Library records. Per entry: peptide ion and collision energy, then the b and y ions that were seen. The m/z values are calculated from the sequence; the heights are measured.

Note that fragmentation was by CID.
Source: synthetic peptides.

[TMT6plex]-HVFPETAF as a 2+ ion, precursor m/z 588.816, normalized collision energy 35
237.123 = 4 [y2]
338.171 = 5 [y3]
355.713 = 2 [b4(2+)]
367.229 = 2 [b1]
420.234 = 15 [b5(2+)]
466.298 = 18 [b2]
467.214 = 4 [y4]
470.758 = 53 [b6(2+)]
506.277 = 82 [b7(2+)]
564.266 = 56 [y5]
613.366 = 100 [b3]
711.335 = 11 [y6]
839.461 = 18 [b5]
940.509 = 9 [b6]
1011.546 = 4 [b7]

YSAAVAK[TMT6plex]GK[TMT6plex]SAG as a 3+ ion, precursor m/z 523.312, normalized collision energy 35
234.108 = 3 [y3]
251.103 = 2 [b2]
322.140 = 2 [b3]
393.177 = 8 [b4]
460.774 = 20 [b7(2+)]
489.285 = 8 [b8(2+)]
492.245 = 100 [b5]
503.326 = 29 [y6(2+)]
538.845 = 68 [y7(2+)]
563.282 = 4 [b6]
588.379 = 27 [y8(2+)]
591.366 = 2 [y4]
623.898 = 13 [y9(2+)]
648.388 = 20 [y5]
659.416 = 15 [y10(2+)]
667.913 = 16 [b9(2+)]
702.932 = 4 [y11(2+)]
711.429 = 4 [b10(2+)]

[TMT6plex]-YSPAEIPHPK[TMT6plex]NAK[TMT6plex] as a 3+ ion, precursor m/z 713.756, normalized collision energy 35
376.276 = 6 [y1]
393.234 = 7 [b1]
447.313 = 3 [y2]
480.266 = 11 [b2]
508.337 = 100 [y5(2+)]
561.356 = 5 [y3]
562.801 = 5 [b8(2+)]
577.318 = 9 [b3]
625.393 = 29 [y7(2+)]
648.355 = 5 [b4]
681.935 = 94 [y8(2+)]
746.456 = 2 [y9(2+)]
777.398 = 26 [b5]
781.975 = 2 [y10(2+)]
789.956 = 4 [b10(2+)]
830.501 = 21 [y11(2+)]
846.977 = 3 [b11(2+)]
874.017 = 21 [y12(2+)]
882.496 = 3 [b12(2+)]
890.482 = 23 [b6]
918.614 = 2 [y4]
987.535 = 1 [b7]
1015.666 = 15 [y5]
1124.594 = 17 [b8]
1152.725 = 1 [y6]
1249.778 = 6 [y7]

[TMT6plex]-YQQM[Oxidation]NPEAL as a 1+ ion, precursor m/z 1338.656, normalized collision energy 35
393.234 = 3 [b1]
521.292 = 15 [b2]
649.351 = 33 [b3]
796.386 = 18 [b4]
818.371 = 10 [y7]
910.429 = 88 [b5]
946.430 = 5 [y8]
1007.482 = 7 [b6]
1136.524 = 62 [b7]
1207.562 = 100 [b8]